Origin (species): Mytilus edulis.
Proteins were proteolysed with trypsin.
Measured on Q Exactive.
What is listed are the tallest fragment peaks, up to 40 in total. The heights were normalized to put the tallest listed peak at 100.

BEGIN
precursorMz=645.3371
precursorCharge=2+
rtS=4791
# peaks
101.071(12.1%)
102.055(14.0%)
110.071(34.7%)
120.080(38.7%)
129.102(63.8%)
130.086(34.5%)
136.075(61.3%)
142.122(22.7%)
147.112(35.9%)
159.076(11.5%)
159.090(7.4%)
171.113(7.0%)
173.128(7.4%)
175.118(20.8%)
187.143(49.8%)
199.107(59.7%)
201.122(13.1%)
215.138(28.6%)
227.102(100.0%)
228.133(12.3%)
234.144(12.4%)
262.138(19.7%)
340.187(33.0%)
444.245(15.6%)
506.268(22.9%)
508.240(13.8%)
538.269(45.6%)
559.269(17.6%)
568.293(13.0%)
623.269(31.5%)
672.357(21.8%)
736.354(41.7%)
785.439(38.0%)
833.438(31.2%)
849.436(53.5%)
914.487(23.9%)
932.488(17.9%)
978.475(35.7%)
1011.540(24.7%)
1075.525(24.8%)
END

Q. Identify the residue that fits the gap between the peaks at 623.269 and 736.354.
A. Taking the difference yields 113.085, in agreement with leucine or isoleucine (L/I), residue mass 113.084.

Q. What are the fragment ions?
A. 147.112 y1 +K, 262.138 y2 +D, 508.240 y4 +M[Oxidation]V, 623.269 y5 +D, 736.354 y6 +I, 849.436 y7 +I, 978.475 y8 +E, 1075.525 y9 +P, 538.269 y9^2, 215.138 b2 +IT, 129.102 y1-H2O, 130.086 y1-NH3, 444.245 y4-CH4SO, 559.269 y5-CH4SO, 672.357 y6-CH4SO, 785.439 y7-CH4SO, 506.268 y9-CH4SO^2, 187.143 a2, 340.187 internal PEI, 568.293 internal PEIID, 102.055 imm E

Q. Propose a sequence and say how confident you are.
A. ITPEIIDM[Oxidation]VDK [99%]

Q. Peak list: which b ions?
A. b2.

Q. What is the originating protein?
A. ACP6 (MEDL_33245, A0A8S3SM56), residues 278 to 288 (not unique: other genes encoding it, 1).